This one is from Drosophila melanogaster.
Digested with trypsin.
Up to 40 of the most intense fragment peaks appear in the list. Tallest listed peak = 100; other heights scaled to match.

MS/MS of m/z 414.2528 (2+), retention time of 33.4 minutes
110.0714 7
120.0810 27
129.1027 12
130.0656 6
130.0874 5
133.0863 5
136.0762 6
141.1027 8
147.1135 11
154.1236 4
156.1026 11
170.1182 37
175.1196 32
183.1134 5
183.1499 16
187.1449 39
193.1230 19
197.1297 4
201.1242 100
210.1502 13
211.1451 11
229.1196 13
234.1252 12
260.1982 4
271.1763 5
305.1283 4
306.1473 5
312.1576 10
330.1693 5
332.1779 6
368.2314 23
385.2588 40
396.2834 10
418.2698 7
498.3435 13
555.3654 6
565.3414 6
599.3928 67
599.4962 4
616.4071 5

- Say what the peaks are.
  175.1196 y1 +R; 385.2588 y3 +PL; 498.3435 y4 +I; 599.3928 y5 +T; 229.1196 b2 +DI; 330.1693 b3 +T; 271.1763 y2-NH3; 368.2314 y3-NH3; 312.1576 b3-H2O; 201.1242 a2; 183.1499 internal-IP-CO; 211.1451 internal-IP

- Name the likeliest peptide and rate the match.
  DITIPLR - very likely

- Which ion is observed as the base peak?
  m/z 201.1242 is due to a2, that is, the first 2 residues (DI), charge 1+, minus CO.

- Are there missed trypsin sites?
  No, none.